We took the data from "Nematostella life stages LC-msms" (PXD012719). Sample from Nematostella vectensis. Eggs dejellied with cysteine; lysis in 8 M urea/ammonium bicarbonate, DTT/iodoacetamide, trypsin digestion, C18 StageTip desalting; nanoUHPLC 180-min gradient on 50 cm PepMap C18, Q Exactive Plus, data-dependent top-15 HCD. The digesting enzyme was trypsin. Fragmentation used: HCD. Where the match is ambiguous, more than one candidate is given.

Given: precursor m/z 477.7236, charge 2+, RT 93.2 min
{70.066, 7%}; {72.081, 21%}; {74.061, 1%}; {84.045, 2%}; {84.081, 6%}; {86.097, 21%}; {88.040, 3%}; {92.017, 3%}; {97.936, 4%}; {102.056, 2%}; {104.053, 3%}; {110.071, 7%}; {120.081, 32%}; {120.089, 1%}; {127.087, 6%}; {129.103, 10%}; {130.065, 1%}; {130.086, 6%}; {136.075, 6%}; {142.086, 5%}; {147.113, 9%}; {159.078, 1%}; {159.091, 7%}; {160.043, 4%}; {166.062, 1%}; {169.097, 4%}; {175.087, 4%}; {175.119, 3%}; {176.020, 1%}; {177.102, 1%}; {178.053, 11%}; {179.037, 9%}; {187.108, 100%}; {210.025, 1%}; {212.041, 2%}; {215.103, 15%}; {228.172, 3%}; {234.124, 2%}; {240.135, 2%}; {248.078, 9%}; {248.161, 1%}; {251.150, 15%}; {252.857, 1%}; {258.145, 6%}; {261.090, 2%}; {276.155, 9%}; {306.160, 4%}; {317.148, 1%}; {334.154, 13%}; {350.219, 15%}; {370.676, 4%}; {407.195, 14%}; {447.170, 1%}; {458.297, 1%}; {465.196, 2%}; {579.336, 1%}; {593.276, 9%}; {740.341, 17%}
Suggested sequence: DVFWMEK (prob. 99%)
Molecular formula: C45H63N9O12S; Precursor mass error: +1.0 ppm; Intensity explained: 65%; Source protein: N-acetylglucosamine-6-phosphate deacetylase (NEMVEDRAFT_v1g168601, A7SBC9); Protein positions: 35-41; Residues the ladder does not order: D1-V2
Peak annotations: imm. V at 72.081, imm. E-H2O at 84.045, imm. K-NH3 at 84.081, a1 at 88.040, imm. E at 102.056, imm. M at 104.053, imm. F at 120.081, y1-H2O at 129.103, y1-NH3 at 130.086, y1 at 147.113, imm. W at 159.091, a2 at 187.108, b2 at 215.103, y2-H2O at 258.145, int. ME at 261.090, y2 at 276.155, int. FW-CO at 306.160, int. FW at 334.154, y5²⁺ at 370.676, y3 at 407.195, int. WME at 447.170, int. FWM at 465.196, y4 at 593.276, y5 at 740.341